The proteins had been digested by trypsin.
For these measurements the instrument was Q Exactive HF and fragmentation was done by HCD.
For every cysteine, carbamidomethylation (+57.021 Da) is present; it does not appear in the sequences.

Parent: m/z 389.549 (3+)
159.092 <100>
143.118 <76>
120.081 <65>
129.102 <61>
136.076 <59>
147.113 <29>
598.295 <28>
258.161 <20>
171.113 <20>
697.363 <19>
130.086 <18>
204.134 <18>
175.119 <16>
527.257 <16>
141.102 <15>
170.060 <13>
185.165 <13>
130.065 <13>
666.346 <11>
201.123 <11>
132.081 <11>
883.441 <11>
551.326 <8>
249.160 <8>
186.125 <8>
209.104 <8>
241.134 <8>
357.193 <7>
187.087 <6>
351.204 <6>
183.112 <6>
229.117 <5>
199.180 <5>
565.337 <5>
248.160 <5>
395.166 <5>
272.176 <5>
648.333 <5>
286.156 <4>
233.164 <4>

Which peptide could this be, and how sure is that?
#1 LGIWVAHGEGK - high, 99%

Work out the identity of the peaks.
129.102 y1-18; 130.086 y1-17; 143.118 a2; 147.113 y1; 159.092 Imm-W; 171.113 b2; 186.125 y2-18; 187.087 y4-17^2+; 204.134 y2; 209.104 int. AH; 258.161 int. WV-28; 286.156 int. WV; 357.193 int. GIW; 395.166 int. AHGE; 527.257 y5; 598.295 y6; 697.363 y7; 883.441 y8

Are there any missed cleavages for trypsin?
Missed cleavages: none.